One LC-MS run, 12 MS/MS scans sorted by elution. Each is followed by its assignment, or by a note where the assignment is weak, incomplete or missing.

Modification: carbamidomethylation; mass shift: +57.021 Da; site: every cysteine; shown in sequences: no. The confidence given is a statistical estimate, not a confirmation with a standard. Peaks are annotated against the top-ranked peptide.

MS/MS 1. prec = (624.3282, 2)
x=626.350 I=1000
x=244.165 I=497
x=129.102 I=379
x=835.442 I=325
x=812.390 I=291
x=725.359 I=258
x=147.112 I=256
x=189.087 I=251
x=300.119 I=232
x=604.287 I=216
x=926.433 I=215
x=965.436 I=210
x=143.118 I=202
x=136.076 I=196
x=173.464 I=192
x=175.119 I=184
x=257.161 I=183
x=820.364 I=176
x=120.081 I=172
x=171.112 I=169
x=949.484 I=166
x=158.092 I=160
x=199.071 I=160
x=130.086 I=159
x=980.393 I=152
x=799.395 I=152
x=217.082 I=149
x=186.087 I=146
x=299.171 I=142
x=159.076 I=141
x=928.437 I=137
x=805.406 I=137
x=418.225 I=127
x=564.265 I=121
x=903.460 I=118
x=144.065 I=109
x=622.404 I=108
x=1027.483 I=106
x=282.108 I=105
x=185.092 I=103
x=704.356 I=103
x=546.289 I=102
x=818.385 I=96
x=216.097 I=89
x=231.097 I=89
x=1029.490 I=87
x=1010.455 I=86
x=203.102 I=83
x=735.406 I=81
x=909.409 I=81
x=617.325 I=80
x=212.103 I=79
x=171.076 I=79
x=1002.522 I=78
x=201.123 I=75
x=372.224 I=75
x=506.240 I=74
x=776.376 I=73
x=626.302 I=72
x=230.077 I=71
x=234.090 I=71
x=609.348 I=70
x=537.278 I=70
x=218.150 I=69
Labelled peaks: none made
Suggested sequence: no peptide assigned

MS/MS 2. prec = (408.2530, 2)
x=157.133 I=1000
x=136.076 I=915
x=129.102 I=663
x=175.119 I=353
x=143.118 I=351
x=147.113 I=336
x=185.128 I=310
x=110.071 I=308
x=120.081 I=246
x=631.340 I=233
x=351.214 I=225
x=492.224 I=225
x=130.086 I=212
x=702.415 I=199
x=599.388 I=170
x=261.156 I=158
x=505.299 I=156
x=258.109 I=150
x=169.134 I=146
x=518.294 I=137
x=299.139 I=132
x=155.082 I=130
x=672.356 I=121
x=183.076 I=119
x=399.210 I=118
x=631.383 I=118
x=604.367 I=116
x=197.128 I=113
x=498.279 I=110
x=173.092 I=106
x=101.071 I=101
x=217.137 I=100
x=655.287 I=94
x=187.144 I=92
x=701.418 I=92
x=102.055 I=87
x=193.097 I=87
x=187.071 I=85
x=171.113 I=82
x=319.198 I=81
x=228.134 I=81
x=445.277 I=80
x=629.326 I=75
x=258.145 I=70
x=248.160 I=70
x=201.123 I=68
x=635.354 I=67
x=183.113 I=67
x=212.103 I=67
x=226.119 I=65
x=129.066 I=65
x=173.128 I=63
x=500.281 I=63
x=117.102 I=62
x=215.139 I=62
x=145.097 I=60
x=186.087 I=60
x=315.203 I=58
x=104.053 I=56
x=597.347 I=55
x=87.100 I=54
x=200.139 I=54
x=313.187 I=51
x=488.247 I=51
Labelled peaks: y1 +K = 147.113, y2 +T = 248.160, y3 +A = 319.198, y5 +AQ = 518.294, y6 +L = 631.383, y7 +A = 702.415, b2 +IA = 185.128, y1-H2O = 129.102, y1-NH3 = 130.086, y5-H2O = 500.281, a2 = 157.133, int(LAQ) = 313.187, imm. Q = 101.071
Suggested sequence: IALAQATK (confidence 0.90)
Mods: none | Molecular formula: C36H66N10O11 | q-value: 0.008 | Stretches of unproven order: A4-Q5

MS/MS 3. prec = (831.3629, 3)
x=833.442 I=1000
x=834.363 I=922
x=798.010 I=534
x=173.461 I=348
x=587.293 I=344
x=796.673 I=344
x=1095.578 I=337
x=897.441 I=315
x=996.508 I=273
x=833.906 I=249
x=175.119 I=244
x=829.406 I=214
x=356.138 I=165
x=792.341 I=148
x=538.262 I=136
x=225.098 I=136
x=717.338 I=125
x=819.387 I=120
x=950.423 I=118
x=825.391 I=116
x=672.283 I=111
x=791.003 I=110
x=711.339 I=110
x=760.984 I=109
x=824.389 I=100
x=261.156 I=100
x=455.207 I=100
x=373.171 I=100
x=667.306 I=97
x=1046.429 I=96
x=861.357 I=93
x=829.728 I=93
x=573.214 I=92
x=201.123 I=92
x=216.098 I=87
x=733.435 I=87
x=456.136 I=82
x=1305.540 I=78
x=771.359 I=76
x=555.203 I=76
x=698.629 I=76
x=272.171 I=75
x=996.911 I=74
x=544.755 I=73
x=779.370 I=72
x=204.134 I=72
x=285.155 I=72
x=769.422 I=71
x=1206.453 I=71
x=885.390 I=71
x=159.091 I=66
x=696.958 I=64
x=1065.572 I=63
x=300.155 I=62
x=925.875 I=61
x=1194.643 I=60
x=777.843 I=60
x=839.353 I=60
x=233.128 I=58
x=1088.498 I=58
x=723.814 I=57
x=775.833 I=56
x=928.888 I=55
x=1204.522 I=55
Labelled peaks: none made
Suggested sequence: no peptide assigned

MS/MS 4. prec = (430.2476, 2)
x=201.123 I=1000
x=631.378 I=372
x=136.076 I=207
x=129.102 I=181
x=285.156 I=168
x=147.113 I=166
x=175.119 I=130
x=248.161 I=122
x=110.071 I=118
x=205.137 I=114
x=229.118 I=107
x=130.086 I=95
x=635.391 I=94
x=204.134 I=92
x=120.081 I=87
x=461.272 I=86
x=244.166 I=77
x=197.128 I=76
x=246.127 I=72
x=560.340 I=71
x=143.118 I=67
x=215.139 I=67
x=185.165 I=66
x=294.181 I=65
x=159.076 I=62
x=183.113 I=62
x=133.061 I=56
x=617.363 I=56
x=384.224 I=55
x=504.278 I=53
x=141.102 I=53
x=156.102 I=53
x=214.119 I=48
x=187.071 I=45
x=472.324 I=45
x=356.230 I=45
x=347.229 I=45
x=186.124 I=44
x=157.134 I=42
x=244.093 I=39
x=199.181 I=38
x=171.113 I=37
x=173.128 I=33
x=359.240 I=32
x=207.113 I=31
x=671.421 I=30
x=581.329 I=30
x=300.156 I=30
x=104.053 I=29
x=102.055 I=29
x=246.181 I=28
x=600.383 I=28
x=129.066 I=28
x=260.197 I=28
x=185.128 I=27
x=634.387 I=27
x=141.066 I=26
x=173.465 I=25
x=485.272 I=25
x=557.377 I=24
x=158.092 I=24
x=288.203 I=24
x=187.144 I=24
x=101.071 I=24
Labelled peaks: y1 +K = 147.113, y2 +T = 248.161, y3 +V = 347.229, y4 +N = 461.272, y5 +V = 560.340, y6 +A = 631.378, b2 +DI = 229.118, b3 +A = 300.156, y1-H2O = 129.102, y1-NH3 = 130.086, a2 = 201.123, int(AV-CO) = 143.118, int(IA-CO) = 157.134, int(AV) = 171.113, int(IA) = 185.128, int(VN-CO) = 186.124, int(VN) = 214.119, int(AVN) = 285.156, int(AVNV) = 384.224
Suggested sequence: DIAVNVTK (confidence 0.95)
Mods: none | Molecular formula: C37H66N10O13 | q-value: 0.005 | Stretches of unproven order: D1-I2

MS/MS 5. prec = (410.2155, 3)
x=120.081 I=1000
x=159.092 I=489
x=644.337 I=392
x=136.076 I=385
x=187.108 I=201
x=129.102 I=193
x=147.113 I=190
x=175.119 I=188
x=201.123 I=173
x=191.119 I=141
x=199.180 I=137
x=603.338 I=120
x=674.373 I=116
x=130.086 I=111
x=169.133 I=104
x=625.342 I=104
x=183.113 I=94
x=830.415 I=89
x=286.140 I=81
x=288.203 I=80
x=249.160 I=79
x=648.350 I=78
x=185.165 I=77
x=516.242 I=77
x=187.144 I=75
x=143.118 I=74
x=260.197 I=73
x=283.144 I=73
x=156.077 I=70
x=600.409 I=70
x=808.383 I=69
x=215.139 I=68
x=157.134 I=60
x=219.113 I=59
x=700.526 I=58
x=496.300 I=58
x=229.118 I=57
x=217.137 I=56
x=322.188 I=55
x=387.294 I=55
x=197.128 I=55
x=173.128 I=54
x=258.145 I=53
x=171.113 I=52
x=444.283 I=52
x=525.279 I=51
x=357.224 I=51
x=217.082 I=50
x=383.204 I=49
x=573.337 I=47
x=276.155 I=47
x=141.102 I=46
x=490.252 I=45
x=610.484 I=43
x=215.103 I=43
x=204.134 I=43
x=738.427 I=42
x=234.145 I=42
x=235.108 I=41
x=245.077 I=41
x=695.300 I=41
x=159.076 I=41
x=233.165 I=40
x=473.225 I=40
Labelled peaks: y1 +K = 147.113, y5 = 644.337, y6 +W = 830.415, b2 +LG = 171.113, b3 +D = 286.140, y1-H2O = 129.102, y1-NH3 = 130.086, a2 = 143.118, a3 = 258.145, int(PER) = 383.204, imm. W = 159.092
Suggested sequence: LGDIWPERDK (confidence 0.80)

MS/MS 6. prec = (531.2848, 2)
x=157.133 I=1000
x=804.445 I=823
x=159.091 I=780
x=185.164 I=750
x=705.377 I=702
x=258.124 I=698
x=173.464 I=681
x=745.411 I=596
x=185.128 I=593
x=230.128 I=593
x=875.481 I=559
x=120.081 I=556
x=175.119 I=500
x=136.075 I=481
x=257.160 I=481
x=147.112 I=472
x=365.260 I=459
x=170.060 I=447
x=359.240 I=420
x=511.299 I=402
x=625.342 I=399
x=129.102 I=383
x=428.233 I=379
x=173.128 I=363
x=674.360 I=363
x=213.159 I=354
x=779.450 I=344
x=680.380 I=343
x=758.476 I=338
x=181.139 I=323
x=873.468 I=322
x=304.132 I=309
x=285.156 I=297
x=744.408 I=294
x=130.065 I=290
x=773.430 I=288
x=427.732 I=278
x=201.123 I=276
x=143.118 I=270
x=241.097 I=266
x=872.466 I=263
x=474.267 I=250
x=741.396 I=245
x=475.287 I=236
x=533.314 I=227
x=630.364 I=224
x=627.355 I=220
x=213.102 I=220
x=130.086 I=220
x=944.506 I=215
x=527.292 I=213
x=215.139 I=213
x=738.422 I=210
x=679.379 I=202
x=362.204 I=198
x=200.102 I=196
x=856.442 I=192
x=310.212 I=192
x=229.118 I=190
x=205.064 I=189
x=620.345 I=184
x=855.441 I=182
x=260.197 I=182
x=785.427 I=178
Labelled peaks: none made
Suggested sequence: no peptide assigned

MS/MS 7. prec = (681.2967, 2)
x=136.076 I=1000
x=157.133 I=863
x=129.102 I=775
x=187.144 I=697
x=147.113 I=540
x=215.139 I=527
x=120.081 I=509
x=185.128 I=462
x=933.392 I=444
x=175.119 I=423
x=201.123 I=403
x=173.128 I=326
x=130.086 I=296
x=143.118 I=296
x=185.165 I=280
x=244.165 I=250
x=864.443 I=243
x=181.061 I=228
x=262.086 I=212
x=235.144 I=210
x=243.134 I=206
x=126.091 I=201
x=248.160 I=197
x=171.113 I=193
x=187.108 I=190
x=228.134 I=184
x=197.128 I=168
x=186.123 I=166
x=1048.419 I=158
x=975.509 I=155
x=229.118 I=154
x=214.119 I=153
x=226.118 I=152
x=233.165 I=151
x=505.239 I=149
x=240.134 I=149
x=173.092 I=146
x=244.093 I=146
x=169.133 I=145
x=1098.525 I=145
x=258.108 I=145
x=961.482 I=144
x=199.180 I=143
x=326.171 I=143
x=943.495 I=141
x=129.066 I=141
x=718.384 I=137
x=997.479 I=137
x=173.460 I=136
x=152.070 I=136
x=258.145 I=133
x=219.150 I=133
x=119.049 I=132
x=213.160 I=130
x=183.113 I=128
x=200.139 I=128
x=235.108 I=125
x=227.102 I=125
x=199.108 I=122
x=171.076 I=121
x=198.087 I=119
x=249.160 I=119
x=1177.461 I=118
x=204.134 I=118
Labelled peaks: none made
Suggested sequence: unidentified

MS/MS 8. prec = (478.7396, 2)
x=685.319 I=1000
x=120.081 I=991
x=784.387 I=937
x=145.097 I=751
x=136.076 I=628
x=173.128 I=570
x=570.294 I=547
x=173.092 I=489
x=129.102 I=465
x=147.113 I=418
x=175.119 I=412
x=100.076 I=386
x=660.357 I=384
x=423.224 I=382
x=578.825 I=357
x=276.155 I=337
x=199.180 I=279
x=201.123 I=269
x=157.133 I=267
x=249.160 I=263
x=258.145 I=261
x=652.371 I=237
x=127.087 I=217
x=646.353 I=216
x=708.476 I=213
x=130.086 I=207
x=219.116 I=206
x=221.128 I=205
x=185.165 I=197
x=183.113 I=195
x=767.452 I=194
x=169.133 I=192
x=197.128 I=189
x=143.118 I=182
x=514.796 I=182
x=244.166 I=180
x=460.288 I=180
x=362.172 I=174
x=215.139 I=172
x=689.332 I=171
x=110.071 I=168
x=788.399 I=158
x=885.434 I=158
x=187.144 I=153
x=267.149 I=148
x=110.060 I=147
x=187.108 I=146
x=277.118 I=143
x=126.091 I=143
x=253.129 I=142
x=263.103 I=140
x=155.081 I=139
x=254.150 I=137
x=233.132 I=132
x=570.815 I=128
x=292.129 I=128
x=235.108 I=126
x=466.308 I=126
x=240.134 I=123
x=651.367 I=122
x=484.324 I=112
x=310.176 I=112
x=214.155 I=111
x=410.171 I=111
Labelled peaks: y1 +K = 147.113, y2 +E = 276.155, y3 +F = 423.224, y4 +F = 570.294, y5 +D = 685.319, y6 +V = 784.387, y7 +T = 885.434, b2 +AT = 173.092, y1-H2O = 129.102, y1-NH3 = 130.086, y2-H2O = 258.145, b2-H2O = 155.081, b3-H2O = 254.150, a2 = 145.097, a3 = 244.166, int(VDF) = 362.172, int(DFF) = 410.171, imm. F = 120.081
Suggested sequence: ATVDFFEK (confidence 0.99)
Mods: none | Molecular formula: C45H65N9O14 | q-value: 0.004 | Stretches of unproven order: none

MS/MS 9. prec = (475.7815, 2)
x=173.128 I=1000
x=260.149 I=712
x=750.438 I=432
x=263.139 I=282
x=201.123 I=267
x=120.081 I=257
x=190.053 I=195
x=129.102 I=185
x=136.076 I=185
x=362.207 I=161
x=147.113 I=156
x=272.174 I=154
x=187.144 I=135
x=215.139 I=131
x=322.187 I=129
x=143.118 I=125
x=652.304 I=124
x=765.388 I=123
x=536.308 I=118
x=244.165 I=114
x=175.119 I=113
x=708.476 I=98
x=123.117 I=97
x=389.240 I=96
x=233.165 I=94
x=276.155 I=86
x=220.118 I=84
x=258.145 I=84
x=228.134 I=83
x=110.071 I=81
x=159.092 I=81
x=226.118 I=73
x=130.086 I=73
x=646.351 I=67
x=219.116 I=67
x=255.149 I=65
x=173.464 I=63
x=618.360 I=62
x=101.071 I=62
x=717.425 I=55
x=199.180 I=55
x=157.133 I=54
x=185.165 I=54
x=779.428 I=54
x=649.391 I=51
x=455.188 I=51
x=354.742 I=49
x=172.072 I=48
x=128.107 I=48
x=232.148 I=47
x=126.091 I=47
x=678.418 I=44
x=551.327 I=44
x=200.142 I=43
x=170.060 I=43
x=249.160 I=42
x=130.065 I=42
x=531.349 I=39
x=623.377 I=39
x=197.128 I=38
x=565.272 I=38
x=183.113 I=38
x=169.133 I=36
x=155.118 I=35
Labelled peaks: y1 +K = 147.113, y2 +E = 276.155, y3 +L = 389.240, y4 +F = 536.308, y5 +L = 649.391, y6 +T = 750.438, b2 +LS = 201.123, y1-H2O = 129.102, y1-NH3 = 130.086, y2-H2O = 258.145, b2-H2O = 183.113, a2 = 173.128, int(TL-CO) = 187.144, int(TL-H2O) = 197.128, int(TL) = 215.139, int(TLF) = 362.207, imm. F = 120.081
Suggested sequence: LSTLFLEK (confidence 0.95)
Mods: none | Molecular formula: C45H75N9O13 | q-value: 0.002 | Stretches of unproven order: L1-S2

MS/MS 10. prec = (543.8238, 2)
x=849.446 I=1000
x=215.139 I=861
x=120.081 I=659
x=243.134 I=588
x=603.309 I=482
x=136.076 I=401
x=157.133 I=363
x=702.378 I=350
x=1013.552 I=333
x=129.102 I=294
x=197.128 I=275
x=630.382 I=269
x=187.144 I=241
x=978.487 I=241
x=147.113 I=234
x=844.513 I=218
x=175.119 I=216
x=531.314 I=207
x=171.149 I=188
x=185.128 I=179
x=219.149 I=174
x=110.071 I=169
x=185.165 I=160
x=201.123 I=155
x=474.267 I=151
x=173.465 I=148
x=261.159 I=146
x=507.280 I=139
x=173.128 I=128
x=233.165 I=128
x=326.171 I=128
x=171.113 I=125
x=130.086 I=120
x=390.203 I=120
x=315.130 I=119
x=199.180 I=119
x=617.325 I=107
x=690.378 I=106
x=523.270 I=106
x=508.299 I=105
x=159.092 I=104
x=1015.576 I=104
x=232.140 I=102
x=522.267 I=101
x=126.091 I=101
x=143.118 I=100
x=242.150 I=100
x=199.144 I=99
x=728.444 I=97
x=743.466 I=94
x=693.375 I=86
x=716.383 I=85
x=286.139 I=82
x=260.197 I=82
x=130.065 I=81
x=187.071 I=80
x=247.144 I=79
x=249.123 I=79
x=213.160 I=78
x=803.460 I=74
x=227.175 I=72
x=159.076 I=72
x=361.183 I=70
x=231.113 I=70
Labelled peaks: y1 +K = 147.113, y2 +L = 260.197, y6 = 630.382, y8 +IT = 844.513, b2 +(+42.01)-TV = 243.134, y1-H2O = 129.102, y1-NH3 = 130.086, a2 = 215.139
Suggested sequence: (+42.01)-TVITIGEALK (confidence 0.55)

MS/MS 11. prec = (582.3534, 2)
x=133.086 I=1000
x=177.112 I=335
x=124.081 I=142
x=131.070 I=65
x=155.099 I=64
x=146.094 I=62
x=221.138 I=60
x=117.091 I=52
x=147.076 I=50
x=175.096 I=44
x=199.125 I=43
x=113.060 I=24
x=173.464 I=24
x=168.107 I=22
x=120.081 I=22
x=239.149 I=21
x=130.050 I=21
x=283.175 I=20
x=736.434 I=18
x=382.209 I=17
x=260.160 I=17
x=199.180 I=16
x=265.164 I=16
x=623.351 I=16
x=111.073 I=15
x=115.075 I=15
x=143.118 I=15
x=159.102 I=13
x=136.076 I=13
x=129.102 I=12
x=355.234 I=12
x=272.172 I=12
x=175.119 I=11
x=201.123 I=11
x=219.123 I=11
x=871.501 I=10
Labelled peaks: none made
Suggested sequence: none found

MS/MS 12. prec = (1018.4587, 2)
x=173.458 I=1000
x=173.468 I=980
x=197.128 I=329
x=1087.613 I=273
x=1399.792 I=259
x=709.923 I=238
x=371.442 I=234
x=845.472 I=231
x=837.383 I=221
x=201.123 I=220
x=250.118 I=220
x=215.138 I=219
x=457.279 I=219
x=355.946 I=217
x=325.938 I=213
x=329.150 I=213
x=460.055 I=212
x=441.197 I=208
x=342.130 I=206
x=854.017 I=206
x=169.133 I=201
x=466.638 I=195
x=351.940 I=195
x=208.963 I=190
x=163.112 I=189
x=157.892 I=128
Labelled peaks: none made
Suggested sequence: none found

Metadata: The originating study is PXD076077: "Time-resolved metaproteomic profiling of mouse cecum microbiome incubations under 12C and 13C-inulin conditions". Mouse cecal microbial communities were incubated anaerobically in diluted medium with inulin, either unlabeled or uniformly 13C-labeled, to trace substrate assimilation into proteins by proteomic stable isotope probing. Samples were taken over a 24-hour time course (0–24 h) with biological replicates and analysed by label-free metaproteomics. enzyme=trypsin. The instrument was Orbitrap Fusion, and the fragmentation method was HCD.